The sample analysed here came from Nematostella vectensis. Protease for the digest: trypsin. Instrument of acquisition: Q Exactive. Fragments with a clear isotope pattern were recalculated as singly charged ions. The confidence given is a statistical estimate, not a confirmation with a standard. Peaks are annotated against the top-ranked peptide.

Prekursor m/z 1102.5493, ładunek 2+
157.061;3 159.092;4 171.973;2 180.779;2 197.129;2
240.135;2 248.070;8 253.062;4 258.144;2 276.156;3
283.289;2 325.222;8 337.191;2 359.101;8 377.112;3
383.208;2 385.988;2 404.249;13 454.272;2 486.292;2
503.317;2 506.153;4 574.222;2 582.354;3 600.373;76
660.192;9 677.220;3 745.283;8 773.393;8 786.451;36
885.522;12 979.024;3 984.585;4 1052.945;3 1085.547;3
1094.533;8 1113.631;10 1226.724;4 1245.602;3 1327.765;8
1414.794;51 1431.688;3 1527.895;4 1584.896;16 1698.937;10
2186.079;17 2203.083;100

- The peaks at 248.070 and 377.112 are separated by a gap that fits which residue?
  A difference of 129.042 is observed; it matches glutamate (E), residue mass 129.043.

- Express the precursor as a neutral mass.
  2203.084 Da, calculated as (m/z − 1.00728) × 2.

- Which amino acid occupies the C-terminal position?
  That is lysine (K).

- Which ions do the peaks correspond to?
  159.092 [immonium W], 197.129 [int(PV)], 248.070 [b2+], 258.144 [y2-H2O+], 276.156 [y2+], 325.222 [int(PVK)], 359.101 [b3-H2O+], 377.112 [b3+], 383.208 [int(VWP)], 404.249 [y3+], 486.292 [y4-NH3+], 503.317 [y4+], 506.153 [b4+], 582.354 [y5-H2O+], 600.373 [y5+], 660.192 [b6-NH3+], 677.220 [b6+], 786.451 [y6+], 885.522 [y7+], 979.024 [y17++], 984.585 [y8+], 1113.631 [y9+], 1226.724 [y10+], 1327.765 [y11+], 1414.794 [y12+], 1527.895 [y13+], 1584.896 [y14+], 1698.937 [y15+]

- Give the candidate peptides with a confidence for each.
  C[+57.0215]SEENGISTLEVVWPVKEK, high, 99%

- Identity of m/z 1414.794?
  Peak m/z 1414.794 -> y12+: the last 12 residues (STLEVVWPVKEK), charge 1+.